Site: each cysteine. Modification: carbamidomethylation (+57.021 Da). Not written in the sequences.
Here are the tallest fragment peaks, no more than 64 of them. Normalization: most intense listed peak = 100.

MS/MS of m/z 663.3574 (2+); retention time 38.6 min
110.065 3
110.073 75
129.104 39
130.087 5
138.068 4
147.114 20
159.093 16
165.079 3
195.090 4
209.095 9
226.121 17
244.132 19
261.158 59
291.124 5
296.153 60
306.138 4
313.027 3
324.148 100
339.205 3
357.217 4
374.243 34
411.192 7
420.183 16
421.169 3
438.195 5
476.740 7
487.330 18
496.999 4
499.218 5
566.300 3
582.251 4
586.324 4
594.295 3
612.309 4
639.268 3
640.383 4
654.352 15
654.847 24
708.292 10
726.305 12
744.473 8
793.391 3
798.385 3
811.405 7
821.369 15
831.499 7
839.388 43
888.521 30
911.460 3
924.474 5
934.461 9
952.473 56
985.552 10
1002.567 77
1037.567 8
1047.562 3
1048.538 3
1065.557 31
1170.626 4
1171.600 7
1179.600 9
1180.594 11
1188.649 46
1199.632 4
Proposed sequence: HWNGSGSLLLNK (prob. 99%)
PTMs: none
Precursor error: +8.6 ppm
Explained intensity: 88%
Bonds covered: 11 of 11
Observed mass: 1324.700 Da
Identified fragments:
324.15: b2
1002.57: y10
110.07: Imm-H
296.15: a2
261.16: y2
952.47: b9
1188.65: y11
839.39: b8
129.10: y1-H2O
374.24: y3
1065.56: b10
888.52: y9
654.85: p-NH3++
147.11: y1
244.13: y2-NH3
487.33: y4
420.18: b3-H2O
159.09: Imm-W
654.35: p-H2O++
821.37: b8-H2O
726.31: b7
1180.59: b11 iso1
708.29: b7-H2O
934.46: b9-H2O
1179.60: b11
744.47: y7
1037.57: a10
411.19: b8-H2O++
831.50: y8
476.74: b9++
130.09: y1-NH3
924.47: a9
438.20: b3
357.22: y3-NH3
582.25: b5
306.14: b2-H2O
639.27: b6
1048.54: b10-NH3
421.17: b3-NH3

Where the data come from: This one is from Homo sapiens. Proteolysis was carried out with trypsin. For these spectra the fragmentation method was HCD.